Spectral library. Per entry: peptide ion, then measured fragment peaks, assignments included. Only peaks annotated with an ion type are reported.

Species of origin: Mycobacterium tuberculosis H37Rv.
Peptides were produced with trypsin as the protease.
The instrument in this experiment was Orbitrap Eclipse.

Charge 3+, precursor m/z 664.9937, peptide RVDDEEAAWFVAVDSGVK
picco 120.081 int. 35 (immonium F)
picco 129.102 int. 5 (y1-H2O)
picco 147.113 int. 6 (y1)
picco 159.092 int. 72 (immonium W)
picco 219.150 int. 10 (int. FV-CO)
picco 246.183 int. 6 (y2)
picco 247.146 int. 4 (int. FV)
picco 303.203 int. 4 (y3)
picco 306.161 int. 5 (int. WF-CO)
picco 334.156 int. 3 (int. WF)
picco 390.237 int. 20 (y4)
picco 408.182 int. 5 (b7++)
picco 486.231 int. 6 (b4)
picco 505.263 int. 12 (y5)
picco 536.740 int. 8 (b9++)
picco 604.334 int. 22 (y6)
picco 615.276 int. 8 (b5)
picco 675.370 int. 68 (y7)
picco 744.320 int. 20 (b6)
picco 774.438 int. 59 (y8)
picco 815.358 int. 26 (b7)
picco 858.401 int. 15 (a8)
picco 886.392 int. 100 (b8)
picco 921.506 int. 41 (y9)
picco 1044.480 int. 9 (a9)
picco 1072.469 int. 41 (b9)
picco 1107.584 int. 11 (y10)
picco 1219.541 int. 13 (b10)
Match probability: 0.99

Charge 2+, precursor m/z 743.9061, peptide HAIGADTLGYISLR
picco 110.071 int. 43 (immonium H)
picco 136.075 int. 18 (immonium Y)
picco 175.119 int. 31 (y1)
picco 181.109 int. 37 (a2)
picco 209.104 int. 96 (b2)
picco 304.177 int. 37 (b3-H2O)
picco 322.189 int. 22 (b3)
picco 708.396 int. 21 (y6)
picco 734.895 int. 18 (p-H2O++)
picco 735.400 int. 21 (p-NH3++)
picco 922.537 int. 34 (y8)
picco 1037.564 int. 17 (y9)
picco 1165.626 int. 86 (y11)
picco 1278.711 int. 100 (y12)
picco 1349.752 int. 37 (y13)
Match probability: 0.99